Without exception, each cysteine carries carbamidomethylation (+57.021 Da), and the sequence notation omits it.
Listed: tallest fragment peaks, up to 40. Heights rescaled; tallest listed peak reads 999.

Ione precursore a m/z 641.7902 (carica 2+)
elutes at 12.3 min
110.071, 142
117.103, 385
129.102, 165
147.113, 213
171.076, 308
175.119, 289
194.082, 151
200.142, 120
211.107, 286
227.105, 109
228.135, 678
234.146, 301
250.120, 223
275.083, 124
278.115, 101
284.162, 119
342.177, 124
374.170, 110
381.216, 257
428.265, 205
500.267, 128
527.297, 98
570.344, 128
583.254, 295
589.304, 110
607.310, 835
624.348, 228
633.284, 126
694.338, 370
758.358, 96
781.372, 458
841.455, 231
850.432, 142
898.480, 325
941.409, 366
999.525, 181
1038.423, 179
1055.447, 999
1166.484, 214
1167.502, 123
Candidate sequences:
#1 VQNCSSPEFSK: secure
Modified residues: only the fixed ones; Elemental formula: C53H83N15O20S; Monoisotopic mass: 1281.5660 Da; Share of listed intensity explained: 64%; Bond coverage: 8 of 10; Protein match: Copine-1 (CPNE1, Q08DB4); Location: 50-60
Identified fragments:
* 147.113 = y1+
* 234.146 = y2+
* 381.216 = y3+
* 607.310 = y5+
* 694.338 = y6+
* 781.372 = y7+
* 941.409 = y8+
* 1055.447 = y9+
* 228.135 = b2+
* 342.177 = b3+
* 129.102 = y1-H2O+
* 589.304 = y5-H2O+
* 1038.423 = y9-NH3+
* 1166.484 = y10-NH3+
* 583.254 = y10-H2O++
* 211.107 = b2-NH3+
* 200.142 = a2+
* 633.284 = prec-NH3++
* 227.105 = internal-PE
* 275.083 = internal-NC
* 374.170 = internal-PEF

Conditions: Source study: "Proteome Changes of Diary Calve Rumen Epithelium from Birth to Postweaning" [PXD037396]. The biological source of the sample is Bos taurus. Sample conditions: strain: Holstein; material: rumen epithelium. The enzyme used for digestion was trypsin. Instrument: Q Exactive HF (fragmentation by HCD).